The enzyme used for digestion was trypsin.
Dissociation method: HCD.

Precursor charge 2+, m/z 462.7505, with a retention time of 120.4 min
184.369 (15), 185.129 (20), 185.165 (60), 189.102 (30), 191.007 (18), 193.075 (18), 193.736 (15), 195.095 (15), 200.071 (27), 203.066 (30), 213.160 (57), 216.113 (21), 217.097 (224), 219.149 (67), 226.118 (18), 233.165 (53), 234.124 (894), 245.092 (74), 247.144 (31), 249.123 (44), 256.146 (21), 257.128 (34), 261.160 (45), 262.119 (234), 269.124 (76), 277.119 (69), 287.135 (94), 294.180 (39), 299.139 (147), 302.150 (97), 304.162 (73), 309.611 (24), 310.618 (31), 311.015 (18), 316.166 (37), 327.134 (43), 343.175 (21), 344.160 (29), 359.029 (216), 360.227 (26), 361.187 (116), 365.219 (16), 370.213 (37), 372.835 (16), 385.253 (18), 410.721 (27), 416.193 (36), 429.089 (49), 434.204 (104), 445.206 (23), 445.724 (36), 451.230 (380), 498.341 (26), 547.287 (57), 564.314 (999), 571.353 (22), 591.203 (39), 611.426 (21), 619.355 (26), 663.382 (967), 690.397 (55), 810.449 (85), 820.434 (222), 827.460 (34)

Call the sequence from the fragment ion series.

The neutral mass is 923.486 Da for the 2+ precursor at m/z 462.7505.

y ions read from the C-terminal end; the starting point is water plus a proton (19.018):
y2 304.162: +285.144 = a gap (could be E + R, or V + W, in either order)
y3 451.230: +147.068 = F
y4 564.314: +113.084 = L/I
y5 663.382: +99.068 = V
y6 810.449: +147.067 = F
MH+ minus the last y ion: 114.04 = N

b series, read from the N-terminus, starting from a proton (1.007):
b2 262.119: +261.112 = a gap (could be F + N, in either order)
b3 361.187: +99.068 = V

The steps fix NFVLF{285.144}, where a mass stands for residues that they leave open. L stands for leucine or isoleucine, which have the same mass.

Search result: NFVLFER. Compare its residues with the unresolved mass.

ER accounts for the 285.144 gap (calc. 285.144).
Its calculated mass is 923.487 Da, and the precursor gives 923.486.

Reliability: secure, 99%
Ion assignments:
| m/z | ion |
|---|---|
| 185.165 | internal VL-28 |
| 213.160 | internal VL |
| 219.149 | internal FV-28 |
| 233.165 | internal LF-28 |
| 234.124 | a2 |
| 245.092 | b2-17 |
| 247.144 | internal FV |
| 249.123 | internal FE-28 |
| 261.160 | internal LF |
| 262.119 | b2 |
| 277.119 | internal FE |
| 287.135 | y2-17 |
| 304.162 | y2 |
| 343.175 | b3-18 |
| 344.160 | b3-17 |
| 360.227 | internal FVL |
| 361.187 | b3 |
| 434.204 | y3-17 |
| 451.230 | y3 |
| 547.287 | y4-17 |
| 564.314 | y4 |
| 663.382 | y5 |
| 810.449 | y6 |